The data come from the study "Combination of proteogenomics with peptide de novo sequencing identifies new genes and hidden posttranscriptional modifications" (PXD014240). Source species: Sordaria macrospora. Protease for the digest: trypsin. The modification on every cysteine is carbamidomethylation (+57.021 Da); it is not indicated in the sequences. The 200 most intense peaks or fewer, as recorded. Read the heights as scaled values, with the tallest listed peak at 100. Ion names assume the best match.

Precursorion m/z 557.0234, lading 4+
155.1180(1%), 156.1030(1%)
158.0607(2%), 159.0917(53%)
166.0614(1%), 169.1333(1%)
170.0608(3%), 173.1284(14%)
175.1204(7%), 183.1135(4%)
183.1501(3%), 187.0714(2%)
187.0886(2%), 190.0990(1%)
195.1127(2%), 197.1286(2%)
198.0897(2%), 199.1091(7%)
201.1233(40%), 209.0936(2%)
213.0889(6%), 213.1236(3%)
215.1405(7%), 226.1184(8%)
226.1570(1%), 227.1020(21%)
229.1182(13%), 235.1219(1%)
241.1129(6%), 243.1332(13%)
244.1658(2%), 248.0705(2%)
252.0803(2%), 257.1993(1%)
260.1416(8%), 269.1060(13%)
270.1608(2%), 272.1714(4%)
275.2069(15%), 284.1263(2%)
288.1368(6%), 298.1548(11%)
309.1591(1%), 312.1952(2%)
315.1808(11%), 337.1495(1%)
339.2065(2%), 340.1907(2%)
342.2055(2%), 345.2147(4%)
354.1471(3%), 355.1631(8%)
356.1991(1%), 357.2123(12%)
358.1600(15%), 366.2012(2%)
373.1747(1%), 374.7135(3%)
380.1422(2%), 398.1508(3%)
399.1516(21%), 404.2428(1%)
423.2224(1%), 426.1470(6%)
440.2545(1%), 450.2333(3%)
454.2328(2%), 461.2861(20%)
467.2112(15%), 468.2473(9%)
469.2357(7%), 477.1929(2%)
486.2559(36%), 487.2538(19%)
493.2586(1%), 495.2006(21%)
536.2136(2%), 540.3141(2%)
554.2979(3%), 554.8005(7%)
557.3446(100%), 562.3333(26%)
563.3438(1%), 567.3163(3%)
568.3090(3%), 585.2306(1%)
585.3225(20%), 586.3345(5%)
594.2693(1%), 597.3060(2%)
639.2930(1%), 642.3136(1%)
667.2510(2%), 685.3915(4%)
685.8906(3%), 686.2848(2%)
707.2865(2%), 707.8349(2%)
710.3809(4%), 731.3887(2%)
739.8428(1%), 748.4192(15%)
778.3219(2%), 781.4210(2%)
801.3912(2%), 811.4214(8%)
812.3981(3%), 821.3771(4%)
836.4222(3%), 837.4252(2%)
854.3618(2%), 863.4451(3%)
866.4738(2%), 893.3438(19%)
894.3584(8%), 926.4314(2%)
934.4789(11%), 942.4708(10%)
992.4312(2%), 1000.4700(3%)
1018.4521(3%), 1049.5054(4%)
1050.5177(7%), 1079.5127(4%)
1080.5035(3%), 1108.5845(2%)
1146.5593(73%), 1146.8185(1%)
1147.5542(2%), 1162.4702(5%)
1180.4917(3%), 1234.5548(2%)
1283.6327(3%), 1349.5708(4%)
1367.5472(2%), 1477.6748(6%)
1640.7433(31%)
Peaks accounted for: {"275.21": "y(2) +KK", "461.29": "y(3) +W", "562.33": "y(4) +T", "748.42": "y(5) +W", "374.71": "y(5)(2+)", "863.45": "y(6) +D", "934.48": "y(7) +A", "1049.51": "y(8) +D", "1146.56": "y(9) +P", "1283.63": "y(10) +H", "642.31": "y(10)(2+)", "707.83": "y(11)(2+) +M", "1640.74": "y(13) +PE", "357.21": "b(3) +KDI", "486.26": "b(4) +E", "585.32": "b(5) +V", "811.42": "b(7) +PE", "942.47": "b(8) +M", "1079.51": "b(9) +H", "1477.67": "b(13)", "257.20": "y(2)-H2O", "731.39": "y(5)-NH3", "366.20": "y(5)-NH3(2+)", "423.22": "y(6)-H2O(2+)", "926.43": "y(15)-NH3(2+)", "226.12": "b(2)-H2O", "227.10": "b(2)-NH3", "339.21": "b(3)-H2O", "340.19": "b(3)-NH3", "468.25": "b(4)-H2O", "469.24": "b(4)-NH3", "235.12": "b(4)-NH3(2+)", "567.32": "b(5)-H2O", "568.31": "b(5)-NH3", "169.13": "int(VP-CO)", "187.07": "int(DA)", "197.13": "int(VP)", "201.12": "int(DI-CO)", "213.09": "int(PD)", "215.14": "int(IE-CO)", "229.12": "int(DI)", "241.11": "int(MH-CO)", "243.13": "int(IE)", "260.14": "int(WT-CO)", "269.11": "int(MH)", "284.13": "int(PDA)", "288.14": "int(WT)", "315.18": "int(WK)", "342.21": "int(IEV)", "358.16": "int(DIE)", "380.14": "int(EMH-H2O)", "398.15": "int(EMH)", "399.15": "int(PDAD)", "495.20": "int(PEMH)", "585.23": "int(PDADW)", "707.29": "int(PEMHPD)", "159.09": "Imm-W", "1147.55": "y(9) M+1"}
Best hit: KDIEVPEMHPDADWTWKK, 99%
Modifications: none
Chemical formula: C101H149N25O30S
Mass error: +1.0 ppm
Bonds covered: 13 of 17
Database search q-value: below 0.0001
From protein: DUF1264-domain-containing protein (SMACR_07746, A0A8S8ZQW5)
Location: 236-253
Protein's organism: Sordaria macrospora
Measured neutral mass: 2224.064 Da